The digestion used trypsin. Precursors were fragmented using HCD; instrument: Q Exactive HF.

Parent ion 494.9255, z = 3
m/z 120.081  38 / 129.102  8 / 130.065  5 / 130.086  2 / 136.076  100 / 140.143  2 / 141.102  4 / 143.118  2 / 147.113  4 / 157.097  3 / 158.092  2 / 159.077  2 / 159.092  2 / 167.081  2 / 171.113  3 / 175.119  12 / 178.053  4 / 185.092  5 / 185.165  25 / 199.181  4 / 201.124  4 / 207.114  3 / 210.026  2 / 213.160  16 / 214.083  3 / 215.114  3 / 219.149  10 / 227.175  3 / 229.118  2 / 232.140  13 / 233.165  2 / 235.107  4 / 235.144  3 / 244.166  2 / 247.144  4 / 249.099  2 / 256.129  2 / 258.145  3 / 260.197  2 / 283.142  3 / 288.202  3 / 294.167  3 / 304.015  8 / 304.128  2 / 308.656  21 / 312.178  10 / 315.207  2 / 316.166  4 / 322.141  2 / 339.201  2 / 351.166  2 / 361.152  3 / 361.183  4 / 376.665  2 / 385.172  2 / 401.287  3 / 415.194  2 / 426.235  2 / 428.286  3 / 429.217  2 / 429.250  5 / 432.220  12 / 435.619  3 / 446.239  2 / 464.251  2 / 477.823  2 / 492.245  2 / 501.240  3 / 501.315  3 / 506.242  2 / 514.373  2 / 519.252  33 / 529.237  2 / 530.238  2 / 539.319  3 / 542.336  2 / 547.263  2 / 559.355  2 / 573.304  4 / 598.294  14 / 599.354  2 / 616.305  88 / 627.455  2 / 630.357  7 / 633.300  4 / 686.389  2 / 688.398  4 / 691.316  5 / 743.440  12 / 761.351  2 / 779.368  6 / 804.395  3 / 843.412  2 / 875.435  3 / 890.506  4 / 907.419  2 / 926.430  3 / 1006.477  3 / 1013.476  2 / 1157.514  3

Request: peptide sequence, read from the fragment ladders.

With m/z 494.9255 and charge 3+, the precursor has a neutral mass of 1481.755 Da.

y ions: C-terminus first, starting mass water plus a proton (19.018):
y1 175.119: +156.101 = R
y2 232.140: +57.021 = G
y3 361.183: +129.043 = E
y4 432.220: +71.037 = A
y5 519.252: +87.032 = S
y6 616.305: +97.053 = P
y7 779.368: +163.063 = Y
y8 926.430: +147.062 = F
y9 1013.476: +87.046 = S
y11 1157.514: +144.038 = a mass that would fit G + S
The whole peptide (MH+) lies 325.25 above the last y ion, matching a gap of unknown composition

So far the sequence reads [gap 325.25][gap 144.038]SFYPSAEGR, with masses in place of the unread parts.

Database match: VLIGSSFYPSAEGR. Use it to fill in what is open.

325.25: VLI, 325.237 by calculation
144.038: GS, 144.053 by calculation
Its calculated mass is 1481.751 Da, and the precursor gives 1481.755.

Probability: 0.99
Assigned peaks: y1 (175.119), y2 (232.140), y3 (361.183), y4 (432.220), y5 (519.252), y6 (616.305), y6²⁺ (308.656), y7 (779.368), y8 (926.430), y9 (1013.476), y11 (1157.514), b2 (213.160), y1-NH3 (158.092), y2-NH3 (215.114), y4-NH3 (415.194), y5-H2O (501.240), y6-H2O (598.294), y7-H2O (761.351), b6-H2O (539.319), b7-H2O (686.389), a2 (185.165), internal-IG-CO (143.118), internal-PS-CO (157.097), internal-SA (159.077), internal-PS-H2O (167.081), internal-IG (171.113), internal-PS (185.092), internal-LI-CO (199.181), internal-SF-CO (207.114), internal-LI (227.175), internal-SF (235.107), internal-PSA (256.129), internal-IGS (258.145), internal-SSF-H2O (304.128), internal-SSF (322.141), internal-PSAE (385.172), imm(F) (120.081), imm(Y) (136.076)